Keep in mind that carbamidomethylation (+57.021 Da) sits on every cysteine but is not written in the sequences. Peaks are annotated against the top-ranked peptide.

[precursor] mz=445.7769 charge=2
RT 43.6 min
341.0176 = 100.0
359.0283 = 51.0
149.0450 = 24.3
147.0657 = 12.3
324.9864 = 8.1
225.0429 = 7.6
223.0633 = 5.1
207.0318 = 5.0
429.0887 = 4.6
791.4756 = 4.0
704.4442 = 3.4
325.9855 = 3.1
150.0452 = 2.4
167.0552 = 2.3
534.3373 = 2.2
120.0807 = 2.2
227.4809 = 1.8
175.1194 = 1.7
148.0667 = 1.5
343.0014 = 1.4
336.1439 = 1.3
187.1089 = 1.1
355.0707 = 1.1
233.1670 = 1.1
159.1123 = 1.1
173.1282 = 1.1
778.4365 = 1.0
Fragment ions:
175.12: y1 +R
534.34: y4 +VLF
704.44: y6 +GL
791.48: y7 +S
187.11: b2 +VS
159.11: a2
120.08: immonium F
Suggested sequence: VSGLVLFR [90%]
Formula: C42H71N11O10
Theoretical neutral mass: 889.5385 Da
Bond coverage: 4 of 7
Observed mass: 889.539 Da

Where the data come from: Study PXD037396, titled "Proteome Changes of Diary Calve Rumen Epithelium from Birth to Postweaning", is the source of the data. Organism(s): Bos taurus. Conditions of this sample: strain: Holstein; material: rumen epithelium. The enzyme used for digestion was trypsin. Tandem mass spectra were obtained on Q Exactive HF by means of HCD fragmentation.